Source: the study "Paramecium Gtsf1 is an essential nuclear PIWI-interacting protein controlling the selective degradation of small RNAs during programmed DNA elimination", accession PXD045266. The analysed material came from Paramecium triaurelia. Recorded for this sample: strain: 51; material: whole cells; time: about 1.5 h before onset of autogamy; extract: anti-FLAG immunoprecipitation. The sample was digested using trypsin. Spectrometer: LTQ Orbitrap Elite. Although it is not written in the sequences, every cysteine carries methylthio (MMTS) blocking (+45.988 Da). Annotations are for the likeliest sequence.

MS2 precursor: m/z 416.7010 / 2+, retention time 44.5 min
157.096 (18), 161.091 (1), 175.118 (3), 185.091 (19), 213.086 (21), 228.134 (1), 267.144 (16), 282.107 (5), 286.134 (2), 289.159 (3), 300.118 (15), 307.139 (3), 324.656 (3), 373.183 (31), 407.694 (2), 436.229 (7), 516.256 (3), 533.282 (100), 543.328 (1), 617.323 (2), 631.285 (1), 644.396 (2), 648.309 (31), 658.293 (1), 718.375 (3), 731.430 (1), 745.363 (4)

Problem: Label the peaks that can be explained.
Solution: 157.096 (a2) | 175.118 (y1) | 185.091 (b2) | 213.086 (internal PD) | 267.144 (y4^2) | 282.107 (b3-H2O) | 300.118 (b3) | 324.656 (y5^2) | 373.183 (y6^2) | 407.694 (precursor-H2O^2) | 516.256 (y4-NH3) | 533.282 (y4) | 631.285 (y5-NH3) | 648.309 (y5) | 658.293 (b6) | 745.363 (y6)

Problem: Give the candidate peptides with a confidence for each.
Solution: SPDVMQR (good, 90%)

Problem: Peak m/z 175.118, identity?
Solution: Ion: y1. m/z: 175.118. Corresponds to the last residue (R), charge 1+.

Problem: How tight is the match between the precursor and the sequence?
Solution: m/z (calc) = 416.7027; error = -4.1 ppm.